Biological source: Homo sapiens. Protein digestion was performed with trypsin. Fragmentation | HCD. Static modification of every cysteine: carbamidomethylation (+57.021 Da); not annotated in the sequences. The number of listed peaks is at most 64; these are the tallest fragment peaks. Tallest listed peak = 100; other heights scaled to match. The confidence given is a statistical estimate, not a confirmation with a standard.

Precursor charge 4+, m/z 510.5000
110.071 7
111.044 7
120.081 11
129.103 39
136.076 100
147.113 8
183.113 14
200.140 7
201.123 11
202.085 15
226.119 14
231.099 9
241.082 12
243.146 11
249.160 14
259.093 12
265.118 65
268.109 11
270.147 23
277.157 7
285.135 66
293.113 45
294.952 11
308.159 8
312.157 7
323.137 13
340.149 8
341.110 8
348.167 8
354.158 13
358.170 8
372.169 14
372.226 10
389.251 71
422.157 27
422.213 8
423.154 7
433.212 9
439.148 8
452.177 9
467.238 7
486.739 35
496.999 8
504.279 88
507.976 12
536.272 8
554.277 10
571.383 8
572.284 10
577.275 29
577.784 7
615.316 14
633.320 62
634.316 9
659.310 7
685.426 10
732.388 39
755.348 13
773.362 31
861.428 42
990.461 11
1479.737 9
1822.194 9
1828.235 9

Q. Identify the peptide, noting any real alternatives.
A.
1. FHSLSSNLYEEVEN[Deamidated]NKK, probability 98%

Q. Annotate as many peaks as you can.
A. 110.071 H immonium; 120.081 F immonium; 129.103 y1-H2O; 136.076 Y immonium; 147.113 y1; 183.113 internal SL-H2O; 201.123 internal SL; 202.085 internal SN; 231.099 internal EE-CO; 241.082 internal EE-H2O; 243.146 internal NK; 249.160 internal LY-CO; 259.093 internal EE; 265.118 internal YE-CO; 277.157 internal LY; 285.135 b2; 293.113 internal YE; 308.159 y5-H2O++; 354.158 b3-H2O; 358.170 internal N[Deamidated]NK; 372.169 b3; 372.226 y3-NH3; 389.251 y3; 422.157 internal YEE; 422.213 y7-H2O++; 467.238 b4-H2O; 486.739 y8-H2O++; 504.279 y4; 554.277 b5-H2O; 572.284 b5; 577.275 y9++; 615.316 y5-H2O; 633.320 y5; 659.310 b6; 732.388 y6; 755.348 b7-H2O; 773.362 b7; 861.428 y7; 990.461 y8

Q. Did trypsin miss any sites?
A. Yes, 1: after K16.

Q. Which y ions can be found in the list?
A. y1, y3, y4, y5, y6, y7, y8 and y9.